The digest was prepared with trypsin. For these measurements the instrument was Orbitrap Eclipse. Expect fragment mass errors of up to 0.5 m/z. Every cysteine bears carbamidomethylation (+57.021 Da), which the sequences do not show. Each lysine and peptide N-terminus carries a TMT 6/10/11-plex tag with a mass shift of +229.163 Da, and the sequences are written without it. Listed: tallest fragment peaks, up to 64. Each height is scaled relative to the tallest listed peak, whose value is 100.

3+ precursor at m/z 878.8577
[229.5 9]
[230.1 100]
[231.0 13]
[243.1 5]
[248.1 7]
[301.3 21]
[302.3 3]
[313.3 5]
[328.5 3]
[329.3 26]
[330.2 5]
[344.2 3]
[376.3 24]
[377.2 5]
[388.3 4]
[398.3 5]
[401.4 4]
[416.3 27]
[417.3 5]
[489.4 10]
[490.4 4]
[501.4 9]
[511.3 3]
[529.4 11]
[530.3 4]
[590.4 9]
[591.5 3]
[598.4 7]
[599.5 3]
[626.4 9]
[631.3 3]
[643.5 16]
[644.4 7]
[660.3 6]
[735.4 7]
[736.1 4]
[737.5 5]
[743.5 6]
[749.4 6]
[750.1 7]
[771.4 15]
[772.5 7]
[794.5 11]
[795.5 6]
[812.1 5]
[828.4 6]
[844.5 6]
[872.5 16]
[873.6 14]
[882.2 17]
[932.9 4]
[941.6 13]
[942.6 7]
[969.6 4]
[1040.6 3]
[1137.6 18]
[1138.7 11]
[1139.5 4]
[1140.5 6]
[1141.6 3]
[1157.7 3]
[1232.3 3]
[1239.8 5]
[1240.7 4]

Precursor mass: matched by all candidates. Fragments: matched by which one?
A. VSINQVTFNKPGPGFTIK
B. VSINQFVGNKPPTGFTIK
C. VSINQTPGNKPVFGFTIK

Option C, VSINQTPGNKPVFGFTIK.

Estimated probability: 99%
Labelled peaks:
| m/z | ion |
|---|---|
| 416.3 | b2 |
| 329.3 | b1 |
| 376.3 | y1 |
| 301.3 | a1 |
| 1137.6 | y8 |
| 882.2 | y12^2 |
| 643.5 | b4 |
| 872.5 | b6 |
| 771.4 | b5 |
| 941.6 | y6 |
| 794.5 | y5 |
| 1138.7 | y8+i |
| 529.4 | b3 |
| 489.4 | y2 |
| 626.4 | b4-NH3 |
| 501.4 | a3 |
| 590.4 | y3 |
| 644.4 | b4+i |
| 772.5 | b5+i |
| 942.6 | y6+i |
| 795.5 | y5+i |
| 743.5 | a5 |
| 844.5 | a6 |
| 1140.5 | b9 |
| 417.3 | b2+i |
| 377.2 | y1+i |
| 737.5 | y4 |
| 490.4 | y2+i |
| 530.3 | b3+i |
| 969.6 | b7 |
| 388.3 | a2 |
| 1040.6 | y7 |
| 591.5 | y3+i |
| 1141.6 | b9+i |